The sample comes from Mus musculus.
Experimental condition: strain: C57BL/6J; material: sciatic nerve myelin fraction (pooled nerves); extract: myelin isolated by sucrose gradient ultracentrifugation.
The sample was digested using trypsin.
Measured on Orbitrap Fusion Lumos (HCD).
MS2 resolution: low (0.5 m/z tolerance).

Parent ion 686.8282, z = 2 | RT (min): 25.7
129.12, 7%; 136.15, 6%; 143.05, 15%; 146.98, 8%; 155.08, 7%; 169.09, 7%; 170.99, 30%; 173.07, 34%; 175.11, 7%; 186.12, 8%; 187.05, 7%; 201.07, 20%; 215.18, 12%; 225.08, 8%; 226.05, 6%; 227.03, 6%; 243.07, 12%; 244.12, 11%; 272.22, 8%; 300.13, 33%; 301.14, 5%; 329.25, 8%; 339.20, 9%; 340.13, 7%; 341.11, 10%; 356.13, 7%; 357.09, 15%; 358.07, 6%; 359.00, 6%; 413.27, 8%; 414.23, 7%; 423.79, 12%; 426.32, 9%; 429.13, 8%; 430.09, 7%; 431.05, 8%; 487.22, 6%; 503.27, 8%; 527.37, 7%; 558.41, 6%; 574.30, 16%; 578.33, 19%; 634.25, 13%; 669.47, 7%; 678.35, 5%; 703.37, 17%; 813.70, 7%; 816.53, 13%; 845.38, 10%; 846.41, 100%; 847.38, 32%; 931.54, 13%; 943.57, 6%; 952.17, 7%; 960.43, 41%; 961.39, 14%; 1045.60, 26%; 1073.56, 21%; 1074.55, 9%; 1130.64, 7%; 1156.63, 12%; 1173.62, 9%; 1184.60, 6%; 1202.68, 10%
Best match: VAELNPDENCIR
Estimated confidence: 99%
Could also be: none in contention
Modified residues: none | Chemical formula: C56H93N17O21S | Calculated monoisotopic mass: 1371.6453 Da | Mass error: -2.5 ppm | Share of listed intensity explained: 45% | Cleavages seen: 6 of 11 | From protein: Sulfide:quinone oxidoreductase, mitochondrial (Sqor, Q9R112) | Protein's organism: Mus musculus
Matched peaks: y7 = 846.41, y8 = 960.43, b3 = 300.13, y7 M+1 = 847.38, b2 = 170.99, y9 = 1073.56, a2 = 143.05, y8 M+1 = 961.39, y5 = 634.25, y7²⁺ = 423.79, y10 = 1202.68, y9 M+1 = 1074.55, a3 = 272.22, b4 = 413.27, b5 = 527.37, y1 = 175.11, y10-H2O = 1184.60, y4-H2O = 487.22